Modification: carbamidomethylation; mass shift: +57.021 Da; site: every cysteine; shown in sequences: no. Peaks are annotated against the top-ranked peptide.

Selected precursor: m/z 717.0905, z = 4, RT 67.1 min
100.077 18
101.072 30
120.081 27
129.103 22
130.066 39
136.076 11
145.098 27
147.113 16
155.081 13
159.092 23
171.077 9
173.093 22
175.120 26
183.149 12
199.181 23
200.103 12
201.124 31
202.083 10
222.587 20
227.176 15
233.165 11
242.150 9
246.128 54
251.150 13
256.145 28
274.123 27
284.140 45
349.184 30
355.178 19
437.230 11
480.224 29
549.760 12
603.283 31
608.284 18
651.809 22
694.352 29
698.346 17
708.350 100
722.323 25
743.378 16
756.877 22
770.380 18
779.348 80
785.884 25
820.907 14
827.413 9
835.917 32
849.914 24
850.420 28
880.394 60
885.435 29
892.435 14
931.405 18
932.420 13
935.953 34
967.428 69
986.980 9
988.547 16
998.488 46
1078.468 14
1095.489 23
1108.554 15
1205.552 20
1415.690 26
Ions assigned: 175.120: y1 +R, 349.184: y3 +SS, 480.224: y4 +M, 608.284: y5 +Q, 722.323: y6 +N, 779.348: y7 +G, 880.394: y8 +T, 967.428: y9 +S, 1095.489: y10 +Q, 274.123: b2 +CI, 1205.552: b9, 603.283: b9^2, 651.809: b10^2 +P, 1415.690: b11 +L, 708.350: b11^2, 756.877: b12^2 +P, 849.914: b13^2 +W, 885.435: b14^2 +A, 1078.468: y10-17, 246.128: a2, 199.181: int IL-28, 200.103: int AQ, 227.176: int IL, 256.145: int PW-28, 284.140: int PW, 355.178: int PWA, 101.072: Imm-Q, 159.092: Imm-W, 850.420: b13^2 M+1
Sequence: CILTWHHQEPLPWAQSTGNQMSSR picked at isotope +1 (confidence 90%)
Mods: only the fixed ones; Share of listed intensity explained: 59%; Source protein: Gephyrin (GPHN, Q9NQX3); Location: 676-699; Protein's organism: Homo sapiens; Residues whose order the peaks leave open: C1-I2, L3-E9

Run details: Species: Homo sapiens. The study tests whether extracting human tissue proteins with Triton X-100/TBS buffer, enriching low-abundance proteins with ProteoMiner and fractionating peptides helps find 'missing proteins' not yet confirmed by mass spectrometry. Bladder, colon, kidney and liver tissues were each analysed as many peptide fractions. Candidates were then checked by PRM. Sample details: material: kidney tissue; method: LC-MS/MS, Q Exactive HF. The protease here was trypsin. The spectra were recorded with HCD fragmentation.